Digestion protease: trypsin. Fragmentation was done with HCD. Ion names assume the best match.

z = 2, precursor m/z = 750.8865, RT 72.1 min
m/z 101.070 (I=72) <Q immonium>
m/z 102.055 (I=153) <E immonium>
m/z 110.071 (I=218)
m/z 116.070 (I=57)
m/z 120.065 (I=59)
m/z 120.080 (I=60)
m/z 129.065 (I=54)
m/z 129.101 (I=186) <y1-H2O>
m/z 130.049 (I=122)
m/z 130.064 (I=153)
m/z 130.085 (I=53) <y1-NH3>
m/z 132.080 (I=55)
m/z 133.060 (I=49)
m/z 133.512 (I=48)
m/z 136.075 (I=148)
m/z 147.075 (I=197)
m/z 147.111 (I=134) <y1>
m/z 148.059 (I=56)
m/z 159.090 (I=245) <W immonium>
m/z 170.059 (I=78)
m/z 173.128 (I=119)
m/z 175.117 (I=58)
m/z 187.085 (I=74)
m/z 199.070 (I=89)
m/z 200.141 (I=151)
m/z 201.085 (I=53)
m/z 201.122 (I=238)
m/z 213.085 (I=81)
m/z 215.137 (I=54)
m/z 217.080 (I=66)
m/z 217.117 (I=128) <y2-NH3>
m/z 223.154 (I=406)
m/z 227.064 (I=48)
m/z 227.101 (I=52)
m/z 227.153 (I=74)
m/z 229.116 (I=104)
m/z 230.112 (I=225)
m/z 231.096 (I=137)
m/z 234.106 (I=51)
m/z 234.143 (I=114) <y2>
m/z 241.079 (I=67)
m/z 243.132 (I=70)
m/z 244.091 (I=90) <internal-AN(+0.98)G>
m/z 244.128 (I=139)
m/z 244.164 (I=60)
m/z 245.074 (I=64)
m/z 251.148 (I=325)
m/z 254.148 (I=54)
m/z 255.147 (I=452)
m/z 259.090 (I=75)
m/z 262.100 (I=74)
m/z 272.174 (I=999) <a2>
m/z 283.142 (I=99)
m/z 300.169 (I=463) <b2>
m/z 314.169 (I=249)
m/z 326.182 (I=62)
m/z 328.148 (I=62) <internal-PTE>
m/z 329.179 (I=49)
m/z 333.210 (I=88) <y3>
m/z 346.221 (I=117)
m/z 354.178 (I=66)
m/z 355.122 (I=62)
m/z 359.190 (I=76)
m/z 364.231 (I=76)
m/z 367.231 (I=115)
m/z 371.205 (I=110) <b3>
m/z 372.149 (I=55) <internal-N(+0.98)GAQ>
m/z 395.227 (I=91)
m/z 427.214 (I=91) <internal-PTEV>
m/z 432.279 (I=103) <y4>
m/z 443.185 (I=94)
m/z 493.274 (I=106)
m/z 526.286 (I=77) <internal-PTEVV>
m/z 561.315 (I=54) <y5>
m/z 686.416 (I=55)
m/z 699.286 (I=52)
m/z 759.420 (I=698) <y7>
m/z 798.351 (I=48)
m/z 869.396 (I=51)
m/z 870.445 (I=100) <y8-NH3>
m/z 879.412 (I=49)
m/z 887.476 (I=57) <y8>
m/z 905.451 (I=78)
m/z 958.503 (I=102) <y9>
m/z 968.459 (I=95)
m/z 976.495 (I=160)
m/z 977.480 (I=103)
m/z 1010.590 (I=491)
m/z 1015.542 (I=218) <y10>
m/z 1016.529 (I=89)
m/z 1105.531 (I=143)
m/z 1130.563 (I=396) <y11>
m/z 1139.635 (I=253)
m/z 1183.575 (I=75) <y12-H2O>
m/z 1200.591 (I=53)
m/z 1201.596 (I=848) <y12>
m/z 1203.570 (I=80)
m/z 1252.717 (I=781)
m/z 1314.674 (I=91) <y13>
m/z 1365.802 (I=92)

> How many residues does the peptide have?
The peptide has 14 residues.

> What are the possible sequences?
WLAN(+0.98)GAQPTEVVSK (firm, 99%)

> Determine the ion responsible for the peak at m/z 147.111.
m/z 147.111 is assigned as y1, that is, the last residue (K), charge 1+.

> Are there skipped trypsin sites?
Missed sites: 0.

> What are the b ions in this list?
b2 and b3.

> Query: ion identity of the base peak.
Peak at m/z 272.174, assigned a2: the first 2 residues (WL), charge 1+, minus CO.